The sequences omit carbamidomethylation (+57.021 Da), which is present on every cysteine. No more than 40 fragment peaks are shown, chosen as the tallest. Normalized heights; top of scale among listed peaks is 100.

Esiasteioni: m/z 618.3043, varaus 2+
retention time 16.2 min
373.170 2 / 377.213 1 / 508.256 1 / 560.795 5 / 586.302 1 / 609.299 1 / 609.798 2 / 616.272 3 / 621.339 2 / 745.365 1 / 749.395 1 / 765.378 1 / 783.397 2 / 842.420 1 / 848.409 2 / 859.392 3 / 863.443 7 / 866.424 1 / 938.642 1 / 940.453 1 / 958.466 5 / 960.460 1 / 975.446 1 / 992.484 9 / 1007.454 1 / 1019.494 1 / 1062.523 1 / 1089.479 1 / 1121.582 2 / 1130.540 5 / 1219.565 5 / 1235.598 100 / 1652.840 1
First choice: DKENQLMVMK (almost certain, 99%)
Modifications: none | Chemical formula: C51H90N14O17S2 | Mass error: -8.8 ppm | Protein: Glutamate-rich WD repeat-containing protein 1 (PDIGIT_LOCUS14120, A0A9W4UV53) | Organism: Periconia digitata | Residues whose order the peaks leave open: none
Ions assigned: 1235.598 precursor, 992.484 y8, 863.443 y7, 560.795 y9++, 958.466 b8, 859.392 b7, 373.170 b3, 609.798 precursor-NH3++, 621.339 y5, 508.256 y4, 1089.479 b9, 377.213 y3, 609.299 precursor-H2O++, 940.453 b8-H2O, 749.395 y6, 975.446 y8-NH3

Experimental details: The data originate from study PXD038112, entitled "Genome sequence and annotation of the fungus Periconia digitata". The sample was taken from Periconia digitata. Experimental condition: strain: Y3 (CNCM I-4278); material: mycelium. The proteins were cleaved with trypsin. Which instrument? timsTOF Pro.